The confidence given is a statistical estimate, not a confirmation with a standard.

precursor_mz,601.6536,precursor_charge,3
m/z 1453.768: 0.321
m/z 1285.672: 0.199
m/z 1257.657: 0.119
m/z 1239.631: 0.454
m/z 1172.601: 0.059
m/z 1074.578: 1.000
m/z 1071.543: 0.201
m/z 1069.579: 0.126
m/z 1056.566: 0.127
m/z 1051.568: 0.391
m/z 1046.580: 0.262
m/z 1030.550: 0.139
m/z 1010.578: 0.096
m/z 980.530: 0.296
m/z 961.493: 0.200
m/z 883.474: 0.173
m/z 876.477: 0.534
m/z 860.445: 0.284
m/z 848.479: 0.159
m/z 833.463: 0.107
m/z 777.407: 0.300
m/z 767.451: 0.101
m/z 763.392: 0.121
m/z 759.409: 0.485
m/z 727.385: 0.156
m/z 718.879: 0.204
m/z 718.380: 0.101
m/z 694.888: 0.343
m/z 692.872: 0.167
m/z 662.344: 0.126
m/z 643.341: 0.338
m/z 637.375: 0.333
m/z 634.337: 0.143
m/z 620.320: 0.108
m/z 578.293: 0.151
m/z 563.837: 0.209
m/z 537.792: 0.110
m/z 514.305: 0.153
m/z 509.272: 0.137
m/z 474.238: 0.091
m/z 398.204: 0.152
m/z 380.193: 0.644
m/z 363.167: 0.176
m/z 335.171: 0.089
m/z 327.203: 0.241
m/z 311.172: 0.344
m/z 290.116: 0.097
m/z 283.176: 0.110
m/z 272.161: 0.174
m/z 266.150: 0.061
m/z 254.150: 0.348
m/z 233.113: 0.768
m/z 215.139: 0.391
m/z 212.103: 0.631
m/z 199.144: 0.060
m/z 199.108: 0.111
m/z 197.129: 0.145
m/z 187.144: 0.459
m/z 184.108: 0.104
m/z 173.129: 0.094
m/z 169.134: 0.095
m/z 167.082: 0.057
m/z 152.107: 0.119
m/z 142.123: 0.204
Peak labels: y2 233.113; b2 215.139; b3 272.161; b5 474.238; b7 777.407; b8 876.477; b10 1074.578; b10 2+ 537.792; b12 1285.672; b12 2+ 643.341; b13 2+ 692.872; b2-H2O 197.129; b3-H2O 254.150; b10-H2O 1056.566; b12-H2O 2+ 634.337; b14-H2O 1453.768; b14-H2O 2+ 727.385; a2 187.144; a8 848.479; a10 1046.580; int. PN-CO 184.108; int. PT 199.108; int. VV 199.144; int. PN 212.103; int. TGM 290.116; int. PNV 311.172; int. PNVS 398.204; int. PTPNV 509.272
Candidate peptides:
1. LTGMAFRVPTPNVSVVD	99%
Modifications: none
Molecular formula: C80H131N21O24S
Calculated mass: 1801.9397 Da
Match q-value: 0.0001

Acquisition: Note that the peptides were measured with no protease digestion. Data acquired on Q Exactive.